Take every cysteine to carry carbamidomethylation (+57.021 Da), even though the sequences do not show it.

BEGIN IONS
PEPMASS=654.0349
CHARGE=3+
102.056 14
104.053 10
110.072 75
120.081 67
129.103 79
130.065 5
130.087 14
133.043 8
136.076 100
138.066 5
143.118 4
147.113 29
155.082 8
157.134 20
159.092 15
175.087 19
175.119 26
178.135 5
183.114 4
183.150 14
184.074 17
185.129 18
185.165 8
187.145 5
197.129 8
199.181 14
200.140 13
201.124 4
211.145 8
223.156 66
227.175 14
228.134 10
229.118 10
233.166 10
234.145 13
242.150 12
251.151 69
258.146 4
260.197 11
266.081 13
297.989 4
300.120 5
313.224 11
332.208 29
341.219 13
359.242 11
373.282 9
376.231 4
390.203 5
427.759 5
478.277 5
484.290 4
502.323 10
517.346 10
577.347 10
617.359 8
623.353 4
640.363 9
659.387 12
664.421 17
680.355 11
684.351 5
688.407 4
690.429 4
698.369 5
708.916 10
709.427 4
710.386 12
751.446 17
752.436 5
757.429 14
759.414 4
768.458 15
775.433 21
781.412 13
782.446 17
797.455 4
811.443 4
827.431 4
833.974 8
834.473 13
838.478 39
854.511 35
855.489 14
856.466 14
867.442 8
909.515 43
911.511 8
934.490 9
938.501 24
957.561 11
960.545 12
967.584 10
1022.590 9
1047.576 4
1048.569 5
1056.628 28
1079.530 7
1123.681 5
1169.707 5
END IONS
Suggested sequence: KVEFLASYLASSFTLRK
P(correct): 0.98
Modifications: none; Monoisotopic mass: 1959.0829 Da; Cleavages seen: 10 of 16; From protein: 60S ribosomal protein L6 (NCU02707, Q7SH22); Position in protein: 177-193; Organism: Neurospora crassa; Order taken from the database: K1-L5, T14-R16
Annotated peaks: immonium E 102.056, immonium F 120.081, y1-H2O 129.103, y1-NH3 130.087, immonium Y 136.076, y1 147.113, y3-NH3²⁺ 200.140, b2-NH3 211.145, y6²⁺ 376.231, internal EFL 390.203, y4 517.346, b5 617.359, y5 664.421, b6 688.407, y6 751.446, b7-H2O 757.429, b7 775.433, y7 838.478, y8 909.515, b8 938.501, y9 1022.590

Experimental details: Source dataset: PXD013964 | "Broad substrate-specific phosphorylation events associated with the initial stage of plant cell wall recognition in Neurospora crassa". The sample is from Neurospora crassa. Experimental condition: strain: FGSC 2489; genotype: wild type; medium: Vogel's salts, pre-grown on 2% sucrose; treatment: cellobiose; dose: 0.5%; time: 2 minute. The protease here was trypsin. Measured on Q Exactive.